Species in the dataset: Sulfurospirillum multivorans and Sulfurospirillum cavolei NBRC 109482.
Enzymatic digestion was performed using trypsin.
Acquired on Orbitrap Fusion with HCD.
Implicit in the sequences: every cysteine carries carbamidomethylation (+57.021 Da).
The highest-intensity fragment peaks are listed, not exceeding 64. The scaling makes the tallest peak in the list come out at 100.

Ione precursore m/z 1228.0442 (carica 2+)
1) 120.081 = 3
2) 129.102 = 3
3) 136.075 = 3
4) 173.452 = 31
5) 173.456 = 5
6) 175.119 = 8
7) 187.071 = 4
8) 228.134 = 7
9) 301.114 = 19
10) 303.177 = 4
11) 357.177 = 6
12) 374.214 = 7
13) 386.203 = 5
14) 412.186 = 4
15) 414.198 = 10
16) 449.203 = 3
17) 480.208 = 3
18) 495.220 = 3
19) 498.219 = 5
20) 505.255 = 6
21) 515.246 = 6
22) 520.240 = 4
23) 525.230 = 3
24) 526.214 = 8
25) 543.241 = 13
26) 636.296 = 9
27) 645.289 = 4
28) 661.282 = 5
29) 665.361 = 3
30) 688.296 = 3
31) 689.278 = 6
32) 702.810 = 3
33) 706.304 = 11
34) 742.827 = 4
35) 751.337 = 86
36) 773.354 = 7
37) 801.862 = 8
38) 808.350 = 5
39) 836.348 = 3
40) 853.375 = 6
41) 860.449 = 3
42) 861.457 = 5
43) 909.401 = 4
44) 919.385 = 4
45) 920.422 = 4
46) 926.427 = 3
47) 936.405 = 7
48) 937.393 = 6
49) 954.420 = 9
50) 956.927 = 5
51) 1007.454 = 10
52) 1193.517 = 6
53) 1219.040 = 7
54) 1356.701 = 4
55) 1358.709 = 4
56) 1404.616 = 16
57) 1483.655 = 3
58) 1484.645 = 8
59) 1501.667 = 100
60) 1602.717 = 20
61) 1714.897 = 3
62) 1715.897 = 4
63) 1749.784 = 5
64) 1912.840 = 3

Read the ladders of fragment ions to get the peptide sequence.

At charge 2+, a precursor m/z of 1228.0442 gives a neutral mass of 2454.074 Da.

In the y series, reading runs from the C-terminus and begins at water plus a proton (19.018):
y1 175.119: +156.101 = R
y2 303.177: +128.058 = Q
y3 374.214: +71.037 = A
y4 505.255: +131.041 = M
y5 636.296: +131.041 = M
y6 773.354: +137.058 = H
y7 920.422: +147.068 = F
y8 1007.454: +87.032 = S
y? 1193.517: +186.063 = possibly W, or A + D, or E + G (order not shown)
y? 1404.616: +211.099 = possibly N + P (order not shown)
y? 1501.667: +97.051 = P
y? 1602.717: +101.050 = T
y? 1749.784: +147.067 = F
y? 1912.840: +163.056 = Y
Delta mass, final y ion to intact peptide (MH+): 542.24 = a stretch that the mass alone does not identify

With a proton (1.007) as the starting point, the b ladder from the N-terminus reads:
b? 187.071: +186.064 = possibly W, or A + D, or E + G (order not shown)
b? 301.114: +114.043 = N
b? 414.198: +113.084 = L/I
b? 543.241: +129.043 = E
b? 706.304: +163.063 = Y
b? 853.375: +147.071 = F
b? 954.420: +101.045 = T

Partial sequence: [186.064 Da]NLEYFTP[211.099 Da][186.063 Da]SFHMMAQR. Leu and Ile weigh the same, so both are written L.

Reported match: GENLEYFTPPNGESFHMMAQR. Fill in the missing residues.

186.064 Da is GE, whose residues add up to 186.064.
211.099 Da is PN, whose residues add up to 211.096.
186.063 Da is GE, whose residues add up to 186.064.
Whole peptide: calculated 2454.073 Da, measured 2454.074.

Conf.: 99%
Matched peaks: 120.08 imm F; 136.08 imm Y; 175.12 y1; 187.07 b2; 228.13 int(NL); 301.11 b3; 303.18 y2; 357.18 int(ENL); 374.21 y3; 386.20 a4; 412.19 int(YFT); 414.20 b4; 495.22 int(PPNGE); 505.26 y4; 515.25 a5; 520.24 int(NLEY); 525.23 b5-H2O; 526.21 b5-NH3; 543.24 b5; 636.30 y5; 688.30 b6-H2O; 689.28 b6-NH3; 702.81 y12^2; 706.30 b6; 742.83 y13-NH3^2; 751.34 y13^2; 773.35 y6; 801.86 y14^2; 836.35 b7-NH3; 853.38 b7; 920.42 y7; 926.43 a8; 936.41 b8-H2O; 937.39 b8-NH3; 954.42 b8; 956.93 y16^2; 1007.45 y8; 1193.52 y10; 1219.04 precursor-H2O^2; 1404.62 y12; 1483.66 y13-H2O; 1484.65 y13-NH3; 1501.67 y13; 1602.72 y14; 1749.78 y15; 1912.84 y16